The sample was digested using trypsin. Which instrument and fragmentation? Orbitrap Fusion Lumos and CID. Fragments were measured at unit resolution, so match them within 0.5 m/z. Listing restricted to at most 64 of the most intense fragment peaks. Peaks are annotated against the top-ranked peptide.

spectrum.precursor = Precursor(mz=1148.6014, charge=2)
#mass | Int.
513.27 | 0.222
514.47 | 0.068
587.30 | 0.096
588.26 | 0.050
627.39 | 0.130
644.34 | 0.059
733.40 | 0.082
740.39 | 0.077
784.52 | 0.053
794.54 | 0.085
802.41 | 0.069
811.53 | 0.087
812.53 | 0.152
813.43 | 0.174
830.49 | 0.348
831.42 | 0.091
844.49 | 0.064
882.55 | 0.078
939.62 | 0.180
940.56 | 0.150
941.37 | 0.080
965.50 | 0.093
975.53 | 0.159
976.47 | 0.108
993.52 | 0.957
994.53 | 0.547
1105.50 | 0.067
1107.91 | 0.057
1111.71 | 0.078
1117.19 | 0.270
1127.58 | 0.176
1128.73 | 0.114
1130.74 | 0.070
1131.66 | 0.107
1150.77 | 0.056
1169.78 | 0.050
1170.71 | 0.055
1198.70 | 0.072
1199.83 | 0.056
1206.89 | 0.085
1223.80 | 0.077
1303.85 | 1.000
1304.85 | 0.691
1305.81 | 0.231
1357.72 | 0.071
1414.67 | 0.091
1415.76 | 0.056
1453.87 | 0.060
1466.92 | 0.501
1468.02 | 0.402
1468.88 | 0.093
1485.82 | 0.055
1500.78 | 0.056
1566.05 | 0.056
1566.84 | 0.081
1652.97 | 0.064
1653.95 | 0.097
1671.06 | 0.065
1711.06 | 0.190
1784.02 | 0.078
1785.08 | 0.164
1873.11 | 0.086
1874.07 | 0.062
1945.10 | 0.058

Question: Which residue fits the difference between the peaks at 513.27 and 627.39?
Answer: The two peaks differ by 114.12; this matches asparagine (N), residue mass 114.04.

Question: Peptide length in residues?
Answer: A total of 23 residues.

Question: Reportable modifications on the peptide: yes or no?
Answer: No.

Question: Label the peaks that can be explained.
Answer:
mz,ion
513.27,y4
627.39,y5 +N
740.39,y6 +L
811.53,y7 +A
882.55,y8 +A
939.62,y9 +G
1206.89,y12 +GPI
1303.85,y13 +P
1466.92,y14 +Y
1566.05,y15 +V
1652.97,y16 +S
1873.11,y18 +YG
587.30,b6
644.34,b7 +G
830.49,b9 +SV
993.52,b10 +Y
1357.72,b14
1414.67,b15 +G
1485.82,b16 +A
1784.02,b19 +ALN
794.54,y7-NH3
812.53,b9-H2O
813.43,b9-NH3
975.53,b10-H2O
802.41,a9
965.50,a10
514.47,y4 iso1
831.42,b9 iso1
976.47,b10-H2O iso1
994.53,b10 iso1
1304.85,y13 iso1
1415.76,b15 iso1
1468.02,y14 iso1
1874.07,y18 iso1

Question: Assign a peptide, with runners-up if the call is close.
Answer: TGGHAYGSVYPGPIGAALNPQLR (99%)

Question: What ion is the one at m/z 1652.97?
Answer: m/z: 1652.97 | Ion: y16 | Description: the last 16 residues (SVYPGPIGAALNPQLR), charge 1+

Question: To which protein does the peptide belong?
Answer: (4Fe-4S) protein (H641_03857, U1GG77), residues 357 to 379 (shared; other genes: 1).

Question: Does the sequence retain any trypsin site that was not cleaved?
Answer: Missed cleavages: none.

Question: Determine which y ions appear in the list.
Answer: y4, y5, y6, y7, y8, y9, y12, y13, y14, y15, y16 and y18.